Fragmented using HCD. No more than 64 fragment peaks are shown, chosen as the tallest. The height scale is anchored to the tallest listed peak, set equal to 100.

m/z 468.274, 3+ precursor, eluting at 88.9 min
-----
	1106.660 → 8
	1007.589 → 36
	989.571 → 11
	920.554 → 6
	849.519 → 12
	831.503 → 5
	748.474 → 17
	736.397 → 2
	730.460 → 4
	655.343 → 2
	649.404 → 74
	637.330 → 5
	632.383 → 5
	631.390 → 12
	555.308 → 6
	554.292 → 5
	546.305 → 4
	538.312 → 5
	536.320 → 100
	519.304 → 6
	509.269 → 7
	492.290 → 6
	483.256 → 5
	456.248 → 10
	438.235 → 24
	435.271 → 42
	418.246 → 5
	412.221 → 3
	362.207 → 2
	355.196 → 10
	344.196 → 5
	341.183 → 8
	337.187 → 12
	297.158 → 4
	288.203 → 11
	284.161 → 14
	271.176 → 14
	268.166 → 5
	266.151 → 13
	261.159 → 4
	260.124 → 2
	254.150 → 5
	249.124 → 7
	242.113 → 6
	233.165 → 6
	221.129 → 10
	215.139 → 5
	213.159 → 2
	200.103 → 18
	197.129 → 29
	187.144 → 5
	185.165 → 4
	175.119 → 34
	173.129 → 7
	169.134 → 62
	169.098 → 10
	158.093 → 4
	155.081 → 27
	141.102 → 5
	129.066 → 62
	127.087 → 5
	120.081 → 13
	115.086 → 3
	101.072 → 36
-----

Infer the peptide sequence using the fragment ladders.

The precursor ion (m/z 468.274, charge 3+) has a neutral mass of 1401.800 Da.

In the y series, reading runs from the C-terminus and begins at water plus a proton (19.018):
y1 175.119: +156.101 = R
y2 288.203: +113.084 = L/I
y3 435.271: +147.068 = F
y4 536.320: +101.049 = T
y5 649.404: +113.084 = L/I
y6 748.474: +99.070 = V
y7 849.519: +101.045 = T
y8 920.554: +71.035 = A
y9 1007.589: +87.035 = S
y10 1106.660: +99.071 = V
From the final y ion to the whole peptide (MH+): 296.15 = an unresolved gap

The b series is read from the N-terminus and starts from a proton (1.007):
b(n) 129.066: +128.059 = possibly Q, or A + G
b(n) 200.103: +71.037 = A
b(n) 297.158: +97.055 = P
b(n) 483.256: +186.098 = possibly W, or S + V
b(n) 554.292: +71.036 = A
b(n) 655.343: +101.051 = T

Result: [128.059]APVSATVLTFLR, incomplete where a mass is shown. L stands for leucine or isoleucine, which have the same mass.

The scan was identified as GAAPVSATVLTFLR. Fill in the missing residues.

Gap 128.059 -> GA (128.059)
Whole peptide: calculated 1401.798 Da, measured 1401.800.

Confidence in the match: 99%
Assigned peaks:
175.119 y1
288.203 y2
435.271 y3
536.320 y4
649.404 y5
748.474 y6
849.519 y7
920.554 y8
1007.589 y9
1106.660 y10
129.066 b2
200.103 b3
297.158 b4
483.256 b6
554.292 b7
655.343 b8
158.093 y1-NH3
271.176 y2-NH3
418.246 y3-NH3
631.390 y5-H2O
632.383 y5-NH3
730.460 y6-H2O
831.503 y7-H2O
989.571 y9-H2O
637.330 b8-H2O
736.397 b9-H2O
101.072 a2
141.102 internal AP-CO
169.098 internal AP
169.134 internal PV-CO
185.165 internal VL-CO
187.144 internal LT-CO
197.129 internal PV
213.159 internal VL
215.139 internal LT
221.129 internal TF-CO
233.165 internal FL-CO
242.113 internal SAT-H2O
249.124 internal TF
260.124 internal SAT
261.159 internal FL
266.151 internal PVS-H2O
268.166 internal APV
284.161 internal PVS
344.196 internal LTF-H2O
355.196 internal APVS
362.207 internal LTF
456.248 internal PVSAT
120.081 immonium F